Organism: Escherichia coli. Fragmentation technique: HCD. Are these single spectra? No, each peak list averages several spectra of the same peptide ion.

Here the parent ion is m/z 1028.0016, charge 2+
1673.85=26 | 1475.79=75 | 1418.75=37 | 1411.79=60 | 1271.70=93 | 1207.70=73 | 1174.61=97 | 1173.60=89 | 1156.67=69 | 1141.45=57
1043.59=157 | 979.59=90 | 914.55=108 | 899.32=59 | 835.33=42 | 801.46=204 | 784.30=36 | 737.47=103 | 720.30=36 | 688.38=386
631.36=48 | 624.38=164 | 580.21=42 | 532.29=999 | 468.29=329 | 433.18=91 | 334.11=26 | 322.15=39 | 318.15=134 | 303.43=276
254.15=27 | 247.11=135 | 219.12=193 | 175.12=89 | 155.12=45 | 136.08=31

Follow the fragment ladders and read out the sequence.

With m/z 1028.0016 and charge 2+, the precursor has a neutral mass of 2053.989 Da.

y ions in order from the C-terminus, measured from water plus a proton (19.018):
y1 175.12: +156.10 = R
y2 322.15: +147.03 = M(+15.99)
y4 532.29: +210.14 = a gap that fits L/I + P (order open)
y5 631.36: +99.07 = V
y6 688.38: +57.02 = G
y7 801.46: +113.08 = L/I
y8 914.55: +113.09 = L/I
y9 1043.59: +129.04 = E
y10 1156.67: +113.08 = L/I
y11 1271.70: +115.03 = D
y13 1475.79: +204.09 = a gap that fits F + G (order open)
MH+ - last y ion: 579.21 = residues left unassigned

Series: b; read from: N-terminus; start: a proton (1.007):
b2 247.11: +246.10 = a gap that fits M(+15.99) + V (order open)
b3 318.15: +71.04 = A
b4 433.18: +115.03 = D
b5 580.21: +147.03 = M(+15.99)
b7 784.30: +204.09 = a gap that fits F + G (order open)
b8 899.32: +115.02 = D
b10 1141.45: +242.13 = a gap that fits E + L/I, or K + N (order open)

Combined: <246.10>ADM(ox)<204.09>DLELLGV<210.14>M(ox)R. These steps give only the mass of each gap. L stands for leucine or isoleucine, which have the same mass.

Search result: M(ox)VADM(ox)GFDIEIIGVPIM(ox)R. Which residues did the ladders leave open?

The gap of 246.10 is M(ox)V, calculated 246.104.
The gap of 204.09 is GF, calculated 204.090.
The gap of 210.14 is PI, calculated 210.137.
Calculated mass 2053.989 Da; observed 2053.989 Da.

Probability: 99%
Peak annotations: 175.12 y1; 219.12 a2; 247.11 b2; 254.15 b3-CH4SO; 318.15 b3; 322.15 y2; 334.11 int. ADM(ox); 433.18 b4; 468.29 y4-CH4SO; 532.29 y4; 580.21 b5; 624.38 y6-CH4SO; 631.36 y5; 688.38 y6; 720.30 b7-CH4SO; 737.47 y7-CH4SO; 784.30 b7; 801.46 y7; 835.33 b8-CH4SO; 899.32 b8; 914.55 y8; 979.59 y9-CH4SO; 1043.59 y9; 1141.45 b10; 1156.67 y10; 1207.70 y11-CH4SO; 1271.70 y11; 1411.79 y13-CH4SO; 1475.79 y13; 1673.85 y15-CH4SO